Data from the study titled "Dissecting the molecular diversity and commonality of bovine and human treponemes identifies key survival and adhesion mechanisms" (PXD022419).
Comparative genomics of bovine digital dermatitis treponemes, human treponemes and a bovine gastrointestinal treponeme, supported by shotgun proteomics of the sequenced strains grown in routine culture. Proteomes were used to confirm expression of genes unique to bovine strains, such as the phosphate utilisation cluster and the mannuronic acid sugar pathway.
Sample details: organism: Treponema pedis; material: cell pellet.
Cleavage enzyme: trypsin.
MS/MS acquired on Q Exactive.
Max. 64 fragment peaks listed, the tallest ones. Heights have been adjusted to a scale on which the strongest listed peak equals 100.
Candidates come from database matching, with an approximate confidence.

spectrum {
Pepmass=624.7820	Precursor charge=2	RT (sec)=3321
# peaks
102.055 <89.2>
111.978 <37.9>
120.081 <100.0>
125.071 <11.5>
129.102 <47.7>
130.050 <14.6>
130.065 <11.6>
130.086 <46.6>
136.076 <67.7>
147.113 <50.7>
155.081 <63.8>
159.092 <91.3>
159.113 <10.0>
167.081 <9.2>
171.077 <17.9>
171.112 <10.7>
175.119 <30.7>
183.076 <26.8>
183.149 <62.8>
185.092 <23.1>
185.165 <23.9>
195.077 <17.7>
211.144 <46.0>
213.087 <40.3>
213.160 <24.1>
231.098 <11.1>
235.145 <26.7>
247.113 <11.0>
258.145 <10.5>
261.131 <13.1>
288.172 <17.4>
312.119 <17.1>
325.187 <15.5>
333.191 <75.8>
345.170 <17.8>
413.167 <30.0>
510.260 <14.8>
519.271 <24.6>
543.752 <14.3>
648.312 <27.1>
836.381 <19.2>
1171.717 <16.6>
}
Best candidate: [Gln->pyro-Glu]-QAETSTEWWK
Est. probability: 99%
Other contenders: -
Formula: C57H77N13O19 | Calculated monoisotopic mass: 1247.5459 Da | Precursor error: +2.9 ppm | Intensity explained: 44% | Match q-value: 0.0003 | Source protein: Protein-export membrane protein SecG (secG, S5ZN50) | Position in protein: 91-100 | Neutral mass: 1247.549 Da | Stretches of unproven order: Q1-A2, S5-T6
Fragment matches:
| m/z | ion |
|---|---|
| 102.06 | E immonium |
| 129.10 | y1-H2O+ |
| 130.09 | y1-NH3+ |
| 147.11 | y1+ |
| 155.08 | a2+ |
| 159.09 | W immonium |
| 183.08 | b2+ |
| 312.12 | b3+ |
| 333.19 | y2+ |
| 413.17 | b4+ |
| 519.27 | y3+ |
| 648.31 | y4+ |